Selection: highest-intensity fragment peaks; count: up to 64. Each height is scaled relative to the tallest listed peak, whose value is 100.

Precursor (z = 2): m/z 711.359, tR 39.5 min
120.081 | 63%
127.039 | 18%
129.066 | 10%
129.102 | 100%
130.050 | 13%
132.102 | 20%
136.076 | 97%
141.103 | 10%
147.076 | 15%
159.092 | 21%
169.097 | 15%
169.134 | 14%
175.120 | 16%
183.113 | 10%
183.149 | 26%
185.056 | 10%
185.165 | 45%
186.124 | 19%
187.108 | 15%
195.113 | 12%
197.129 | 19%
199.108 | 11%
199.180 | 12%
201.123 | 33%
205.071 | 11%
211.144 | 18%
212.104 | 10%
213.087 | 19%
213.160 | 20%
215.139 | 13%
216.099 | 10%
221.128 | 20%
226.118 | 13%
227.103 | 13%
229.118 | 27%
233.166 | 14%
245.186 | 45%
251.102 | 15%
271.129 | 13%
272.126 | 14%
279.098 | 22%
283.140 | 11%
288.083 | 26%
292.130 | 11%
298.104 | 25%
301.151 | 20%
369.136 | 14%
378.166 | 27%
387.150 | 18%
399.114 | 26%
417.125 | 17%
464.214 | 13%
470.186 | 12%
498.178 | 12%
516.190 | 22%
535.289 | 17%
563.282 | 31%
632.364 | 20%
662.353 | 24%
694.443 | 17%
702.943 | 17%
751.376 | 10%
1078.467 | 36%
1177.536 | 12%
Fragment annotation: 132.10 (y1 +L) | 245.19 (y2 +L) | 186.12 (b2 +GK) | 301.15 (b3 +D) | 464.21 (b4 +Y) | 563.28 (b5 +V) | 662.35 (b6 +V) | 1078.47 (b10) | 1177.54 (b11 +V) | 169.10 (b2-NH3) | 283.14 (b3-H2O) | 535.29 (a5) | 272.13 (int GDV) | 288.08 (int DGD) | 378.17 (int DYV) | 387.15 (int DGDV) | 417.13 (int EDGD) | 136.08 (imm(Y))
Candidate: GKDYVVEDGDVLL
P(correct): 0.99
Chemical formula: C63H100N14O23 | Matched intensity: 34% | Bonds covered: 8 of 12 | Protein match: Obg-like ATPase 1 (AA0117_g406, A0A177DR45) | Position in protein: 373-385 | Measured neutral mass: 1420.703 Da | Order not fixed by the main ion series: G1-K2, E7-D10

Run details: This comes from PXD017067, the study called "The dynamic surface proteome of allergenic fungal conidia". The study profiles surface-exposed and secreted proteins of allergenic fungal conidia by trypsin shaving, comparing the Aspergillus fumigatus surface proteome across growth temperatures and germination stages, and extends the comparison to Alternaria alternata, Penicillium rubens and Cladosporium herbarum. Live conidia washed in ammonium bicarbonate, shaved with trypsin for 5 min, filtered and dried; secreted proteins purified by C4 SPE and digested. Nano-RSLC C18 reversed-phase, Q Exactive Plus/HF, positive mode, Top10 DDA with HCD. Sample conditions: organism: Alternaria alternata; material: resting conidia. Protein digestion was performed with trypsin.